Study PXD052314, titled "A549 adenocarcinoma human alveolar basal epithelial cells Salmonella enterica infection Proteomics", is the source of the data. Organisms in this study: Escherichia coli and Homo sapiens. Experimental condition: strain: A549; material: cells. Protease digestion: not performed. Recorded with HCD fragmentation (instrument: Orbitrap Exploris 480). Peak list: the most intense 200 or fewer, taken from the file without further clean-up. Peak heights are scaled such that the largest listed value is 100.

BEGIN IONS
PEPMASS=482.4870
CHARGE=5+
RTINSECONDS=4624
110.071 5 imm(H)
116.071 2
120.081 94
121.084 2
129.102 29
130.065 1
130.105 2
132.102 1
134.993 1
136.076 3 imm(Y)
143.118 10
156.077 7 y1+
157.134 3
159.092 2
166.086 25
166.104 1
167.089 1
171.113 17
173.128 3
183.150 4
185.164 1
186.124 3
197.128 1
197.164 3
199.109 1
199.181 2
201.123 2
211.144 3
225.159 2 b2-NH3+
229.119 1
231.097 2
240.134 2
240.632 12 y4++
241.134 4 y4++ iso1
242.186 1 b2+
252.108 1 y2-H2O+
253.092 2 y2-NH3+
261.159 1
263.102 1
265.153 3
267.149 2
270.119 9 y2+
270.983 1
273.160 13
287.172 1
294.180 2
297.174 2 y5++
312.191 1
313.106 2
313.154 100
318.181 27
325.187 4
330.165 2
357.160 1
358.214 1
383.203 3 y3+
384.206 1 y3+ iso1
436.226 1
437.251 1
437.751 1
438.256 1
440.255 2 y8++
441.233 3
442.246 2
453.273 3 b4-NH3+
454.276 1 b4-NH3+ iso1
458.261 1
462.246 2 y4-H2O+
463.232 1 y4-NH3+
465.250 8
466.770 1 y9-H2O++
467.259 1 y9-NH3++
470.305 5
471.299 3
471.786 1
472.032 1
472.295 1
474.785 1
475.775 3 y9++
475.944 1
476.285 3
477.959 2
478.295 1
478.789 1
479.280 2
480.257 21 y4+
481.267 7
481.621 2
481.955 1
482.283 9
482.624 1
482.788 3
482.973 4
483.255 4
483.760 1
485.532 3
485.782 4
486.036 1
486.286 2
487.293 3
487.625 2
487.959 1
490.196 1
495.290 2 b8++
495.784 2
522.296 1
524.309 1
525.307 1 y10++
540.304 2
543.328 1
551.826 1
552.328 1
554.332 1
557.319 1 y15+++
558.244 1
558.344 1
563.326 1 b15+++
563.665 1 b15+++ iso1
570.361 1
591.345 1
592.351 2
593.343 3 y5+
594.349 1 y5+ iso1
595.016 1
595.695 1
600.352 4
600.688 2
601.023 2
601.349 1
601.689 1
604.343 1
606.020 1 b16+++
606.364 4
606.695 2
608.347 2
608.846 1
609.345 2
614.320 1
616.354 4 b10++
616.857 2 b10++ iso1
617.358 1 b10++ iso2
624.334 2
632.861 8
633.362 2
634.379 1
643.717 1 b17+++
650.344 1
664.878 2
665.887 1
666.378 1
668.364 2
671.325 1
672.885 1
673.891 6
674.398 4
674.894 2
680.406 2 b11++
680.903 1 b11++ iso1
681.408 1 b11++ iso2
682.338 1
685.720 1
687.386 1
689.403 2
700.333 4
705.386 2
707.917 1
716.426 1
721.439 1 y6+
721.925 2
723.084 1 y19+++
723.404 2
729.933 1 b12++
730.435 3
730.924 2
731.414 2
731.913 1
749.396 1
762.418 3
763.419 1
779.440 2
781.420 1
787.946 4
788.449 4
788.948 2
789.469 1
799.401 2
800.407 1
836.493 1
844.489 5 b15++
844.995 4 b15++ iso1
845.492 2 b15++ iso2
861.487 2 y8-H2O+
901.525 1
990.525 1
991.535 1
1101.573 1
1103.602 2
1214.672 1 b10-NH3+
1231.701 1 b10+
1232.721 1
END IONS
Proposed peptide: KLLDIRSYLEKVATGKLPINH (0.99)
Molecular formula: C110H186N30O30; Mass error: +1.5 ppm; Explained intensity: 18%; Bonds covered: 13 of 20; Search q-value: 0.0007; Protein: 26S proteasome non-ATPase regulatory subunit 7 (PSMD7, P51665); Position in protein: 204-224; Protein's organism: Homo sapiens; Precursor neutral mass: 2407.399 Da; Residues whose order the peaks leave open: K1-L2, L3-R6, S7-Y8, L9-E10, T14-G15